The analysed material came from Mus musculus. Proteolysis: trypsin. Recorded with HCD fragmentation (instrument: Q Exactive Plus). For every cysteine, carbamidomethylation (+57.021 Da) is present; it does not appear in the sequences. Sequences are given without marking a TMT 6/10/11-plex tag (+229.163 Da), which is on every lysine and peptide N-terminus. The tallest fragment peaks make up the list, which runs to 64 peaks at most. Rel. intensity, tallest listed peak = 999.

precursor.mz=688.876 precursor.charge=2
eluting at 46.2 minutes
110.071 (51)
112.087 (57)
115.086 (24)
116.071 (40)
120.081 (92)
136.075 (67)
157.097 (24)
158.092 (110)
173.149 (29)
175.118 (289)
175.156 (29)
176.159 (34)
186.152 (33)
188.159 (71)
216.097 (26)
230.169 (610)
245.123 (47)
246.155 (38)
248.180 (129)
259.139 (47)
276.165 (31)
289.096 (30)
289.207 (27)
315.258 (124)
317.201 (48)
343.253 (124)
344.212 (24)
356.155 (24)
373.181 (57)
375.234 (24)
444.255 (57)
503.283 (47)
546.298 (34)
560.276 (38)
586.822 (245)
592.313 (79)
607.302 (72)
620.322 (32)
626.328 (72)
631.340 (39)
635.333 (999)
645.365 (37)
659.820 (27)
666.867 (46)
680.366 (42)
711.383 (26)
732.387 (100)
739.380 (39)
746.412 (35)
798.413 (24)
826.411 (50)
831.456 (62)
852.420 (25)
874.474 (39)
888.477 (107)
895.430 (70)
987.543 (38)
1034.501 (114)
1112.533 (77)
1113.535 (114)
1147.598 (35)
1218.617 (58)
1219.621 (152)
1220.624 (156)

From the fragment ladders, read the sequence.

The uncharged mass of the precursor at m/z 688.876 (2+) is 1375.737 Da.

y ions: C-terminus first, starting mass water plus a proton (19.018):
y1 175.118: +156.100 = R
y2 276.165: +101.047 = T
y? 546.298: +270.133 = a mass that would fit N + R
y? 645.365: +99.067 = V
y? 746.412: +101.047 = T
y? 874.474: +128.062 = Q
y? 1034.501: +160.027 = C(+57.02)
Final y -> MH+: 342.24 = L/I with the terminal +229.16

Reading the b ions from the N-terminus, with a proton (1.007) as the start:
b1 343.253: +342.246 = L/I with the terminal +229.16
b2 503.283: +160.030 = C(+57.02)
b3 631.340: +128.057 = Q
b4 732.387: +101.047 = T
b5 831.456: +99.069 = V
b6 888.477: +57.021 = G
b7 987.543: +99.066 = V
Taking water and the last b ion from MH+ leaves 371.19 = a stretch that the mass alone does not identify

Joining the ladders at b 987.543 and y 276.165: 114.04 = N

Matched to ICQTVGVNTR, 1375.744 Da calc. The masses do not tell L from I, so that choice is not read from the ladders.

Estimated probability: 99%
Annotation: 112.09 is imm(R-NH3); 158.09 is y1-NH3+; 175.12 is y1+; 230.17 is intact tag; 259.14 is y2-NH3+; 276.17 is y2+; 315.26 is a1+; 343.25 is b1+; 373.18 is y3-NH3+; 503.28 is b2+; 546.30 is y5+; 631.34 is b3+; 645.37 is y6+; 680.37 is prec-NH3++; 732.39 is b4+; 746.41 is y7+; 831.46 is b5+; 874.47 is y8+; 888.48 is b6+; 987.54 is b7+; 1034.50 is y9+